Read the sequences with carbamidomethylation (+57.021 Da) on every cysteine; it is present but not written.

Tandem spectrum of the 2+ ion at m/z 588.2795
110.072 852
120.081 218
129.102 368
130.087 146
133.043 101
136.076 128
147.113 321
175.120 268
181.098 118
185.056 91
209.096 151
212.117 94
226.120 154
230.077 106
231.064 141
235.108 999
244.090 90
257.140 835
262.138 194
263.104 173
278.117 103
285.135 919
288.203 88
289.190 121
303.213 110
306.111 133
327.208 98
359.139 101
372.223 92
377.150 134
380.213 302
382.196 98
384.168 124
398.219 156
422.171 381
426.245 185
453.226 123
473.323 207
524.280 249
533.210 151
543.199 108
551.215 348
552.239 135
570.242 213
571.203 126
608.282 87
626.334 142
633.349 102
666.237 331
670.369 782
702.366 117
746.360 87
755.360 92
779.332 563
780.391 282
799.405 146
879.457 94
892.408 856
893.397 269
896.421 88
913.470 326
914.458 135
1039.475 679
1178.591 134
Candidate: DFNEPFHAAK (99%)
Chemical formula: C54H74N14O16
Calculated monoisotopic mass: 1174.5407 Da
Intensity explained: 32%
Bonds covered: 6 of 9
Measured neutral mass: 1174.544 Da
Order not fixed by the main ion series: D1-F2, P5-F6
Peaks accounted for:
y1: 147.113
y3: 289.190
y4: 426.245
y6: 670.369
y7: 799.405
y8: 913.470
b2: 263.104
b3: 377.150
y1-H2O: 129.102
y1-NH3: 130.087
y8-NH3: 896.421
b3-H2O: 359.139
a2: 235.108
int. PFHA: 453.226
Imm-H: 110.072
Imm-F: 120.081

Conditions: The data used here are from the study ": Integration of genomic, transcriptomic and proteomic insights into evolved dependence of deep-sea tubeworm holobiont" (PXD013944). Sample conditions: organism: Paraescarpia echinospica with endosymbiont; material: trophosome; setting: deep-sea cold seep. The digesting enzyme was trypsin. Data acquired on LTQ Orbitrap.